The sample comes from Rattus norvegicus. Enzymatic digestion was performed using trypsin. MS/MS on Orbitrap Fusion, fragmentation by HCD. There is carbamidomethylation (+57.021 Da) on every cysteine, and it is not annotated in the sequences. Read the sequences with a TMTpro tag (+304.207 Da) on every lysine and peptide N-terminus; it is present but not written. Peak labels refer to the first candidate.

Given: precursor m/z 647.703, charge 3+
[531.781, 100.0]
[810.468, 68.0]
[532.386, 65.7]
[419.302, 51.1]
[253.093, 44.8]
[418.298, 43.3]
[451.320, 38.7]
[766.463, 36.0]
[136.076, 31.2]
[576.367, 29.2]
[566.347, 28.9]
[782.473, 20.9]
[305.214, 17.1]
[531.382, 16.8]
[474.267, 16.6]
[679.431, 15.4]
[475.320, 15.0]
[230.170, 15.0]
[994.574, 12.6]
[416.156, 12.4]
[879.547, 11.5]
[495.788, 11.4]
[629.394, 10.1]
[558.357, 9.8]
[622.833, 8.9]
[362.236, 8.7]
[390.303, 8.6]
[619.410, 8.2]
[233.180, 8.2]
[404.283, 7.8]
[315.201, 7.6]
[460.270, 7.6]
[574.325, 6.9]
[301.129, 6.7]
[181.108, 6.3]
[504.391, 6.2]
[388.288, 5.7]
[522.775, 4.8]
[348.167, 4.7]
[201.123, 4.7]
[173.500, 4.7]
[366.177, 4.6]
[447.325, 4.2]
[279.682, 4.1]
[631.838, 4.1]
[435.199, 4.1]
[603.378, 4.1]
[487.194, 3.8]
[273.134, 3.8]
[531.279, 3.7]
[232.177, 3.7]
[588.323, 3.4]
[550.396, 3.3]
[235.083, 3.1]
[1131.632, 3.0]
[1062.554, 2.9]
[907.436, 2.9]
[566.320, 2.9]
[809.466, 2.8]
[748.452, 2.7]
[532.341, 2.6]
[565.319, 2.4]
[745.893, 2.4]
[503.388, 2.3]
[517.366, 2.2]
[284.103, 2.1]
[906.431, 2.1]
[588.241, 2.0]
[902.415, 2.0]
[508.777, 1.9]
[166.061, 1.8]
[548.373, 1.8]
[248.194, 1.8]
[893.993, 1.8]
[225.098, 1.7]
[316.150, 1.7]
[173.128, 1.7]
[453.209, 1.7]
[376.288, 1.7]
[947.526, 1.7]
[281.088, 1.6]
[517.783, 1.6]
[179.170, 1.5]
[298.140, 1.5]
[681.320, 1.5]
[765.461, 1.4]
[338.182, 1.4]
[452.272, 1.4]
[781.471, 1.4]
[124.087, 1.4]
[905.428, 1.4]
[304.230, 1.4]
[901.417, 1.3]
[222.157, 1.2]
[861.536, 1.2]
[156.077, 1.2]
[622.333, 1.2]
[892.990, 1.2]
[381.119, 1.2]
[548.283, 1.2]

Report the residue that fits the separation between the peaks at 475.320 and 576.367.
It works out to 101.047, which fits threonine (T) (residue mass 101.048).

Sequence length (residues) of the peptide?
12 residues long.

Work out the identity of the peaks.
451.320: y1, 566.347: y2, 679.431: y3, 766.463: y4, 879.547: y5, 994.574: y6, 1131.632: y7, 566.320: y7^2, 362.236: b1, 475.320: b2, 576.367: b3, 810.468: b5, 947.526: b6, 474.267: b6^2, 1062.554: b7, 531.781: b7^2, 588.323: b8^2, 631.838: b9^2, 745.893: b11^2, 748.452: y4-H2O, 861.536: y5-H2O, 558.357: b3-H2O, 629.394: b4-H2O, 522.775: b7-H2O^2, 622.833: b9-H2O^2, 447.325: a2, 548.373: a3, 782.473: a5, 173.128: internal-IS-CO, 201.123: internal-IS, 225.098: internal-HD-CO, 253.093: internal-HD, 273.134: internal-YH-CO, 298.140: internal-DIS-H2O, 301.129: internal-YH, 316.150: internal-DIS, 366.177: internal-HDI, 416.156: internal-YHD, 453.209: internal-HDIS, 487.194: internal-AYHD, 136.076: immonium Y, 305.214: tag ion

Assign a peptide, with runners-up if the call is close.
GLTAYHDISLDK
Reliability: 0.99

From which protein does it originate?
Integral membrane protein 2C (Itm2c, Q5PQL7), residues 153 to 164.

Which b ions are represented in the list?
b1, b2, b3, b5, b6, b7, b8, b9 and b11.

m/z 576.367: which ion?
m/z 576.367 is due to b3, that is, the first 3 residues (GLT), charge 1+.